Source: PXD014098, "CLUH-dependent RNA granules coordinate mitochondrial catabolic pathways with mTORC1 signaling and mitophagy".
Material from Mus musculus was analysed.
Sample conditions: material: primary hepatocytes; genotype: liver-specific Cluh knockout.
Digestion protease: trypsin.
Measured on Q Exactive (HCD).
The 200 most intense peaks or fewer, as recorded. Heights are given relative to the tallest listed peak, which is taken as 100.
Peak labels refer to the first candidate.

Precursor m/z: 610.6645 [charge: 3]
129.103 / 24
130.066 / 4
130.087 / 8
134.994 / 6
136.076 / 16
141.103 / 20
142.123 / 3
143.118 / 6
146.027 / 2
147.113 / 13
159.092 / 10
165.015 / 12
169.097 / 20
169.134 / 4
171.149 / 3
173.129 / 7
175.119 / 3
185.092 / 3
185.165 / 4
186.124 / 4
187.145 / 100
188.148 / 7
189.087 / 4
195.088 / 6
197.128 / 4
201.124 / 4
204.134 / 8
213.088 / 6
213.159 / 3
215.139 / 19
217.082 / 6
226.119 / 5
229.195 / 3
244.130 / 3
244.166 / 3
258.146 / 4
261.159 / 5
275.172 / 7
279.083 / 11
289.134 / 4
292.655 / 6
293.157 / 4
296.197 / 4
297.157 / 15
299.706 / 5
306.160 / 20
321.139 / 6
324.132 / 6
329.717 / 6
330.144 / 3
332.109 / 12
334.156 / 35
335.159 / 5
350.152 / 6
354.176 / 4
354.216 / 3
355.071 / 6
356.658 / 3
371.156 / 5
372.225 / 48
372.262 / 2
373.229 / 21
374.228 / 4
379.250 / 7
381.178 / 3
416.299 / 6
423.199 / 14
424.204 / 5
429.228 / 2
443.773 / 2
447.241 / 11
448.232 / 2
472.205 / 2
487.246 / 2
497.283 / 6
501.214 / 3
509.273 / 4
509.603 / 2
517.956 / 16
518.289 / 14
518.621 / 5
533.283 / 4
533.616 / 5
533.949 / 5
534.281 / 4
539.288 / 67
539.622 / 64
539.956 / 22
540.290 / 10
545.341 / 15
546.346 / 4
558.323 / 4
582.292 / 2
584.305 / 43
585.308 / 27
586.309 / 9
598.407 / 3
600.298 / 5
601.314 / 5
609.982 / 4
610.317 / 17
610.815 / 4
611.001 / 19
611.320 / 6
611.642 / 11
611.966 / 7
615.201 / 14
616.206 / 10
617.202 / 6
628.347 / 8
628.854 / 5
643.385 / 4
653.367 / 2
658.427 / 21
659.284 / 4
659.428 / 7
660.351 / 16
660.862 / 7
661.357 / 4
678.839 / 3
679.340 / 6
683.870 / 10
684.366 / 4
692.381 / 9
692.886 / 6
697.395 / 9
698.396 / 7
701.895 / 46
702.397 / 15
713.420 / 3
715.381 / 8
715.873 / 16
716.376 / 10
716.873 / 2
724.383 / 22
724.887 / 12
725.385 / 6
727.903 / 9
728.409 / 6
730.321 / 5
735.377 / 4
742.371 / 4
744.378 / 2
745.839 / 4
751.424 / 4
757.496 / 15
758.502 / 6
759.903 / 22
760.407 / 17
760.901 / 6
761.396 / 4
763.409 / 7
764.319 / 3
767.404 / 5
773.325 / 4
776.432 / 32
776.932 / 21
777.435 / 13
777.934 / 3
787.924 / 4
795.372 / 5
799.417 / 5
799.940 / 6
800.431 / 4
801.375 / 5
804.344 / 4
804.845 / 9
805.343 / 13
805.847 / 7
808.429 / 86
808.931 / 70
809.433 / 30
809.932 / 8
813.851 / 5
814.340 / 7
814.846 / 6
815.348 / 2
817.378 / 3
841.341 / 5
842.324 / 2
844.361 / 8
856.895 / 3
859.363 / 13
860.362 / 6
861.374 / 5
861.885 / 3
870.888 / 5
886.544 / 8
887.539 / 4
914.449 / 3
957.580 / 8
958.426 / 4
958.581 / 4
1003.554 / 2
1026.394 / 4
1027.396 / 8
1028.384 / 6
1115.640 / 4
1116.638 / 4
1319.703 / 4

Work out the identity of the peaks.
y1 +K at 147.113, y3 +RL at 416.299, y4 +E at 545.341, y5 +L at 658.427, y5 2+ at 329.717, y6 +V at 757.496, y6 2+ at 379.250, y7 +E at 886.544, y7 2+ at 443.773, y8 +A at 957.580, y10 +GT at 1115.640, y10 2+ at 558.323, y12 +GM[+15.9949] at 1319.703, y12 2+ at 660.351, y13 2+ +Q at 724.383, y14 2+ +A at 759.903, y15 2+ +P at 808.429, y15 3+ at 539.288, b2 +TL at 215.139, y1-H2O at 129.103, y1-NH3 at 130.087, y13-CH4SO 2+ at 692.381, y13-H2O 2+ at 715.381, y13-NH3 2+ at 715.873, y14-CH4SO 2+ at 727.903, y15-CH4SO 2+ at 776.432, y15-H2O 2+ at 799.417, b2-H2O at 197.128, a2 at 187.145, internal PAQ at 297.157, internal PAQG at 354.176, internal PAQGM[+15.9949] at 501.214, a2 M+1 at 188.148, y15 3+ M+1 at 539.622, y15 3+ M+2 at 539.956, y15 3+ M+3 at 540.290, y4 M+1 at 546.346, y5 M+1 at 659.428, y13-CH4SO 2+ M+1 at 692.886, y13-NH3 2+ M+1 at 716.376, y13-NH3 2+ M+2 at 716.873, y13 2+ M+1 at 724.887, y13 2+ M+2 at 725.385, y14-CH4SO 2+ M+1 at 728.409, y6 M+1 at 758.502, y14 2+ M+1 at 760.407, y15-CH4SO 2+ M+1 at 776.932, y15-CH4SO 2+ M+2 at 777.435, y15-CH4SO 2+ M+3 at 777.934, y15 2+ M+1 at 808.931, y15 2+ M+2 at 809.433, y15 2+ M+3 at 809.932, y7 M+1 at 887.539, y8 M+1 at 958.581, y10 M+1 at 1116.638

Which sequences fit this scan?
TLPAQGM[+15.9949]GTAEVLERLK [very strong]